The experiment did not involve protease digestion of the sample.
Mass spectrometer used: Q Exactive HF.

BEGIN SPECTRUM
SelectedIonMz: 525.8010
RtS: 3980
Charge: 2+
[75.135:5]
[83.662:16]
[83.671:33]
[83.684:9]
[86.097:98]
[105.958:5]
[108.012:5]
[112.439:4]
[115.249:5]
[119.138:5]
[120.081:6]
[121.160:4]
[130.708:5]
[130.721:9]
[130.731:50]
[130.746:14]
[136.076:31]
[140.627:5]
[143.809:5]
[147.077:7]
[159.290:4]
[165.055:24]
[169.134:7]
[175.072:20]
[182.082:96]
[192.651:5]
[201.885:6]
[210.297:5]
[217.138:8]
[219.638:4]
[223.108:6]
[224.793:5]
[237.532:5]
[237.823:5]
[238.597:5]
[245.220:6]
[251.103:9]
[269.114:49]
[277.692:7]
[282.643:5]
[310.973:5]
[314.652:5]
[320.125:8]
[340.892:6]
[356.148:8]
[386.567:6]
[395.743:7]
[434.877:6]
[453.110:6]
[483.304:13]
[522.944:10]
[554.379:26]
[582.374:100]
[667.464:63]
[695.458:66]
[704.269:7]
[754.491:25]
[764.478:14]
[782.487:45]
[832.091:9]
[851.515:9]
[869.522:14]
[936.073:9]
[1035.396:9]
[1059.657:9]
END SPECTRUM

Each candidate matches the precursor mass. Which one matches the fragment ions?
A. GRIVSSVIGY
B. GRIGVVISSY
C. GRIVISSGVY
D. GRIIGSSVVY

Option B, GRIGVVISSY. How many b and y ions does each candidate match? 2 for A, 8 for B, 2 for C and 2 for D.

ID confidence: 99%
What each peak is: 182.082 = y1+, 269.114 = y2+, 356.148 = y3+, 483.304 = b5+, 582.374 = b6+, 695.458 = b7+, 782.487 = b8+, 869.522 = b9+, 251.103 = y2-H2O+, 764.478 = b8-H2O+, 851.515 = b9-H2O+, 554.379 = a6+, 667.464 = a7+, 754.491 = a8+, 147.077 = internal-SS-CO, 175.072 = internal-SS, 86.097 = immonium L/I, 136.076 = immonium Y